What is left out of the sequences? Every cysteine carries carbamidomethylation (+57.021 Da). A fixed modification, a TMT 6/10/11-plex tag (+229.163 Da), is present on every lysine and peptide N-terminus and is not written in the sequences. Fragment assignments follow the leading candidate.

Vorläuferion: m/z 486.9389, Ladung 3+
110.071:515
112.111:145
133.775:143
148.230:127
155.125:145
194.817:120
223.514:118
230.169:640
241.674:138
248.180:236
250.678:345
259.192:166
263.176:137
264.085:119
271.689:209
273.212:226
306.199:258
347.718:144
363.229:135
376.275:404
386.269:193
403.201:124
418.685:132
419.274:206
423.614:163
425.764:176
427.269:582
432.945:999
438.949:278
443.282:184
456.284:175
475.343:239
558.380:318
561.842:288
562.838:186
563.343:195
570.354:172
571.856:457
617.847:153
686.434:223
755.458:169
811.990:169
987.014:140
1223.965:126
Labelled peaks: y1 +K 376.275; y2 +V 475.343; b1 +R 386.269; b2^2 +R 271.689; y3-64 558.380; b2-17^2 263.176; b3-98^2 306.199; whole tag 230.169
Rank 1: RRS(+79.97)GAM(+15.99)VK
Probability: 90%
Other possibilities: n/a
Modified residues: phosphorylation on S3 and oxidation on M6 | Formula: C52[13C]8H110N17[15N]2O18PS | Monoisotopic mass: 1457.7944 Da | Share of listed intensity explained: 23% | Backbone bonds with an ion: 4 of 7 | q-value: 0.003 | Protein's organism: Homo sapiens | Neutral mass: 1457.795 Da | Residues whose order the peaks leave open: S3-M6

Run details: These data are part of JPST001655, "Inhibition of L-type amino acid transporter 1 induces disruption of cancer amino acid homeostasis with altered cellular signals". The biological material was derived from Homo sapiens. Sample conditions: material: biliary tract cancer cells; strain: KKU-100; time: 15 min; extract: Fe(III)-IMAC phosphopeptide enrichment. Cleaved with trypsin. Data were collected on Q Exactive.